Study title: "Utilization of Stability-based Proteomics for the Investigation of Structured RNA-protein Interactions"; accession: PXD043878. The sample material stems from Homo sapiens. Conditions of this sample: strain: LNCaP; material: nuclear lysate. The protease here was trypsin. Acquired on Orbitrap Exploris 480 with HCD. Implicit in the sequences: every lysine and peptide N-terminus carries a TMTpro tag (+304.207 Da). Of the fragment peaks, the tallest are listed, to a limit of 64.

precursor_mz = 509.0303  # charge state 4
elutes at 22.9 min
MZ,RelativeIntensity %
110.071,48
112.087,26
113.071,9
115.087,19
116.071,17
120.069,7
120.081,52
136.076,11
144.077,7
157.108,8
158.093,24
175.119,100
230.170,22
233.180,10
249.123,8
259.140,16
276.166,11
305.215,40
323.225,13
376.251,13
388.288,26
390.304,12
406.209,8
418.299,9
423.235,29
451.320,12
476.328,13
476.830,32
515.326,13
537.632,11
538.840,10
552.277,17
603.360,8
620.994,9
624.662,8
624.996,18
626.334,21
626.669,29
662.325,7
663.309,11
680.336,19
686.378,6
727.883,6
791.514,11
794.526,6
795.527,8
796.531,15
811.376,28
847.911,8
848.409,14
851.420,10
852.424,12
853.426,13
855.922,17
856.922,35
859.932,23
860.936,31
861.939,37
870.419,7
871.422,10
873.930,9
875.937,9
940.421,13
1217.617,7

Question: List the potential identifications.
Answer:
* AREKEMQEFTR, very strong

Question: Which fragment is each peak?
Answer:
175.119 y1
276.166 y2
423.235 y3
552.277 y4
680.336 y5
811.376 y6
940.421 y7
376.251 b1
537.632 b8+++
157.108 y1-H2O
158.093 y1-NH3
259.140 y2-NH3
406.209 y3-NH3
662.325 y5-H2O
663.309 y5-NH3
515.326 b2-NH3
538.840 b4-NH3++
603.360 b5-NH3++
112.087 Imm-R-NH3
120.081 Imm-F
305.215 cleaved tag

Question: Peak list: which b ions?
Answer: b1 and b8.

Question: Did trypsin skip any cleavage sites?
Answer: 2, C-terminal to R2 and K4.